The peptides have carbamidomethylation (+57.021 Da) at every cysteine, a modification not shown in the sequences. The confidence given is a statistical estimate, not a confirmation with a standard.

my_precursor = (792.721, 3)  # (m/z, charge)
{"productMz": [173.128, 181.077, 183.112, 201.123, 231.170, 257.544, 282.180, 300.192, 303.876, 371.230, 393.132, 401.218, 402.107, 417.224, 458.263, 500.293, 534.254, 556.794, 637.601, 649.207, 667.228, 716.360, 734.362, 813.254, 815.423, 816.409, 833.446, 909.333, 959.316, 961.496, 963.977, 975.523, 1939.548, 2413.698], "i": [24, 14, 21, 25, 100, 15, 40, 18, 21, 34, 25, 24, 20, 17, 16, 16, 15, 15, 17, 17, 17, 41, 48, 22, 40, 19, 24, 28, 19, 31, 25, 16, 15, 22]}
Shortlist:
1) VTVAFTDVQLEGGCNYDYILV	probable, 90%
Formula: C107H162N24O35S
Theoretical neutral mass: 2375.1355 Da
Intensity explained: 46%
Bond coverage: 6 of 20
Precursor neutral mass: 2375.141 Da
Peptide ends: one end was not made by the enzyme
Annotated peaks: {"y2 +LV": 231.170, "b2 +VT": 201.123, "b3 +V": 300.192, "b4 +A": 371.230, "b8": 833.446, "b9 +Q": 961.496, "b2-H2O": 183.112, "b3-H2O": 282.180, "b7-H2O": 716.360, "b8-H2O": 815.423, "a2": 173.128}

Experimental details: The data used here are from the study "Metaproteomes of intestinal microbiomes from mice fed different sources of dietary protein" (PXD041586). Conditions of this sample: strain: C57BL/6J; material: feces; treatment: 20% casein protein diet. Peptides were produced with trypsin as the protease. Fragmentation was carried out by HCD, with Q Exactive HF as the instrument.